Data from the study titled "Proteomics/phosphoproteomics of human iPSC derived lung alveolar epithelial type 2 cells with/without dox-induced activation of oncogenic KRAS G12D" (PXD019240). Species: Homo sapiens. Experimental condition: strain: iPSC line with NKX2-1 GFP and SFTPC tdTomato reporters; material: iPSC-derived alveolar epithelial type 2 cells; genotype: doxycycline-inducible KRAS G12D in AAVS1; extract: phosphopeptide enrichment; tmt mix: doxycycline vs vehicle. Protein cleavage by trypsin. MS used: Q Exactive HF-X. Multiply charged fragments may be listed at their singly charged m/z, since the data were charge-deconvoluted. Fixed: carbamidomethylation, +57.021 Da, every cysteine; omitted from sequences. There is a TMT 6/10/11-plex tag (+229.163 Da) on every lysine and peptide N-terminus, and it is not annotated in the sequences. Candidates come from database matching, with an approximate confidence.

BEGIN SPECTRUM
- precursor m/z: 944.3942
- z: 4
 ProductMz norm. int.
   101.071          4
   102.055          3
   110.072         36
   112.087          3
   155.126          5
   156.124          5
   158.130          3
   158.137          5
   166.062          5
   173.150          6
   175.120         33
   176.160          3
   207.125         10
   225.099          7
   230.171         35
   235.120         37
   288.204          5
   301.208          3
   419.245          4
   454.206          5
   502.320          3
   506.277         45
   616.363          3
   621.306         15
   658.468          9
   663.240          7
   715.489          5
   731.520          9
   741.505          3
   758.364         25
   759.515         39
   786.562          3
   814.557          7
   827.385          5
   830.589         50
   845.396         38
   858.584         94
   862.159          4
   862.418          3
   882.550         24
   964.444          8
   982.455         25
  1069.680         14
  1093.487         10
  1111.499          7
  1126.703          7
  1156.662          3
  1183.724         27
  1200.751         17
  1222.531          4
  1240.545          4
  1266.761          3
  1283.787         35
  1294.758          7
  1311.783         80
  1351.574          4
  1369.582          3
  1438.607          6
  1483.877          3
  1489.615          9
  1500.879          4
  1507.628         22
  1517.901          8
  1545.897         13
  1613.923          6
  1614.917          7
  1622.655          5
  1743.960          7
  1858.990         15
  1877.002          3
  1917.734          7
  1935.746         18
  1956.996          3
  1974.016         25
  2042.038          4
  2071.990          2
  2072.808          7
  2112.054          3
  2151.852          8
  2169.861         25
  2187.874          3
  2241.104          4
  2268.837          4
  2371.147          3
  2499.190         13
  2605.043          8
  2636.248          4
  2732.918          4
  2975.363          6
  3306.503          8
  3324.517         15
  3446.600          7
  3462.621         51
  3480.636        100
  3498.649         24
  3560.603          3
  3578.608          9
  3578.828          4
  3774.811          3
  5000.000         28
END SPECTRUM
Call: AKTVPNGGQPHS(ph)EDDS(ph)S(ph)EEEHSHDSMIR
How sure: high
Modified residues: phosphorylation on S12, phosphorylation on S16 and phosphorylation on S17; Matched intensity: 61%; Backbone bonds with an ion: 21 of 27; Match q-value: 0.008; Taxon: Homo sapiens; Precursor neutral mass: 3773.548 Da
Ion assignments:
b4 858.58
b9 1311.78
a4 830.59
y4 506.28
b3 759.52
y7 845.40
int(PH) 235.12
imm H 110.07
cleaved tag 230.17
a9 1283.79
y1 175.12
b8 1183.72
b15-H3PO4 1974.02
y6 758.36
y8 982.46
y5 621.31
b14-H3PO4 1858.99
b6 1069.68
b11 1545.90
y9-H2O 1093.49
int(PH-CO) 207.13
b2 658.47
a3 731.52
a11 1517.90
y8-H2O 964.44
b13-H3PO4 1743.96
b12-H3PO4 1614.92
b7 1126.70
y9 1111.50
b9-NH3 1294.76
int(HS) 225.10
y12-H3PO4 1438.61
y7-H2O 827.39
y2 288.20
int(PNGGQ) 454.21
y10-H2O 1222.53
imm Q 101.07
y11-H2O 1351.57
y10 1240.55
y3 419.25
b1 301.21
imm E 102.06
b3-H2O 741.51
imm R-NH3 112.09
y11 1369.58
b15 2071.99